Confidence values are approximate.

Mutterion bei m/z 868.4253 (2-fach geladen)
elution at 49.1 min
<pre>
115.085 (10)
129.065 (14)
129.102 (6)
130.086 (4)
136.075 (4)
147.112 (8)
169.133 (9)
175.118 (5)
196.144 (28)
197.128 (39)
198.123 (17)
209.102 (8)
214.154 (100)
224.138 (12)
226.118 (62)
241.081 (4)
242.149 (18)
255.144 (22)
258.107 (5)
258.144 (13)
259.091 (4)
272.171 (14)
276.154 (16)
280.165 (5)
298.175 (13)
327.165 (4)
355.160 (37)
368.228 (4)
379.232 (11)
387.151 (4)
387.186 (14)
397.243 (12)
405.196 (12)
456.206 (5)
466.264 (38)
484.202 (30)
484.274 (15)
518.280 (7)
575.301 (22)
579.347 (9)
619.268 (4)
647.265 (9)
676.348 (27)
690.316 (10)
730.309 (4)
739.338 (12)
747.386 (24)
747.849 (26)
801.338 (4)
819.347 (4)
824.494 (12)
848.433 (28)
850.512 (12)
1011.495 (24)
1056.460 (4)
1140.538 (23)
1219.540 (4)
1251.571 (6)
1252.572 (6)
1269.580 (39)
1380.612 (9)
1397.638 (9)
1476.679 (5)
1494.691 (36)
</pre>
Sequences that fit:
1. QIPQEEYTATGLEEK, probability 99%
Elemental formula: C75H118N18O29 | Theoretical neutral mass: 1734.8312 Da | Backbone bonds with an ion: 13 of 14 | Precursor neutral mass: 1734.836 Da | Stretches of unproven order: Q1-I2
Identified fragments:
m/z 214.154: a2
m/z 226.118: internal PQ
m/z 1269.580: y11
m/z 355.160: internal PQE
m/z 1494.691: y13
m/z 484.202: internal PQEE
m/z 848.433: y8
m/z 676.348: y6
m/z 747.849: y13 2+
m/z 747.386: y7
m/z 1011.495: y9
m/z 1140.538: y10
m/z 575.301: y5
m/z 242.149: b2
m/z 198.123: internal PQ-CO
m/z 276.154: y2
m/z 387.186: y3-H2O
m/z 258.144: y2-H2O
m/z 224.138: b2-H2O
m/z 739.338: y13-NH3 2+
m/z 405.196: y3
m/z 690.316: y12-H2O 2+
m/z 647.265: internal PQEEY
m/z 1380.612: y12-NH3
m/z 1397.638: y12
m/z 147.112: y1
m/z 518.280: y4
m/z 1252.572: y11-H2O 13C
m/z 1251.571: y11-H2O
m/z 129.102: y1-H2O
m/z 258.107: internal QE
m/z 1476.679: y13-H2O
m/z 241.081: internal EE-H2O
m/z 130.086: y1-NH3
m/z 387.151: internal QEE
m/z 259.091: internal EE
m/z 136.075: Imm-Y

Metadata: Sampled organism(s): Homo sapiens. Recorded for this sample: clinical group: histologically normal; time: adult; material: heart; extract: SDS-PAGE gel protein fractionation; method: gel fractionation, LTQ Orbitrap Elite; fraction: 03. Method used for fragmentation: HCD.